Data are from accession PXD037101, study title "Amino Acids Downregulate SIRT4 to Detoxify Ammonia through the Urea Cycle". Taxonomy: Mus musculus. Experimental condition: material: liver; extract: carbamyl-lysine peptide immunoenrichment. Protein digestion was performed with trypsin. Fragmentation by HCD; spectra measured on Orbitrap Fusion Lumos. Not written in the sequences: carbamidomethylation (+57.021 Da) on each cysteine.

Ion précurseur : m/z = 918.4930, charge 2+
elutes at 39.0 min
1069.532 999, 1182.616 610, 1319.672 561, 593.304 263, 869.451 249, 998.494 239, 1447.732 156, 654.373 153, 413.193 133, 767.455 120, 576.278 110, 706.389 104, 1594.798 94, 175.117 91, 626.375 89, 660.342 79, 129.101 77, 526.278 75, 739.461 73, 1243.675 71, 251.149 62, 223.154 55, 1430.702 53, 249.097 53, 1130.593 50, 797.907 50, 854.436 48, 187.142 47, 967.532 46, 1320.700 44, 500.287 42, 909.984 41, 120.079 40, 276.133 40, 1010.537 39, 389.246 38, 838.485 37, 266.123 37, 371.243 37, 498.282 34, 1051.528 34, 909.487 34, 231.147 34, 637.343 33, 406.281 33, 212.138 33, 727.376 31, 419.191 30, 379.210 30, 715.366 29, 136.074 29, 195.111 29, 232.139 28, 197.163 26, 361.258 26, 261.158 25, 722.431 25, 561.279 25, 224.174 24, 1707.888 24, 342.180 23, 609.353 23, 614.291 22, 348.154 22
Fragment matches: 175.12 y1 +R, 593.30 y5, 706.39 y6 +L, 869.45 y7 +Y, 998.49 y8 +E, 1069.53 y9 +A, 1182.62 y10 +I, 1319.67 y11 +H, 660.34 y11++, 1447.73 y12 +Q, 1594.80 y13 +F, 797.91 y13++, 1707.89 y14 +L, 854.44 y14++, 654.37 b5, 767.46 b6 +I, 838.49 b7 +A, 967.53 b8 +E, 1130.59 b9 +Y, 1243.68 b10 +L, 576.28 y5-NH3, 1051.53 y9-H2O, 1430.70 y12-NH3, 715.37 y12-H2O++, 224.17 b2-H2O, 371.24 b3-H2O, 500.29 b4-NH3, 637.34 b5-NH3, 361.26 a3, 626.38 a5, 739.46 a6, 909.49 prec-H2O++, 909.98 prec-NH3++, 223.15 internal HI-CO, 251.15 internal HI, 261.16 internal LF, 266.12 internal QH, 276.13 internal FQ, 348.15 internal PSY, 379.21 internal QHI, 413.19 internal FQH, 419.19 internal PSYA, 526.28 internal LFQH, 120.08 imm. F, 136.07 imm. Y
Proposed sequence: KLFQHIAEYLPSYAR
Confidence: high
Calculated mass: 1834.9730 Da; Share of listed intensity explained: 89%; Bond coverage: 11 of 14; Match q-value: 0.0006; Species: Mus musculus; Order taken from the database: P11-A14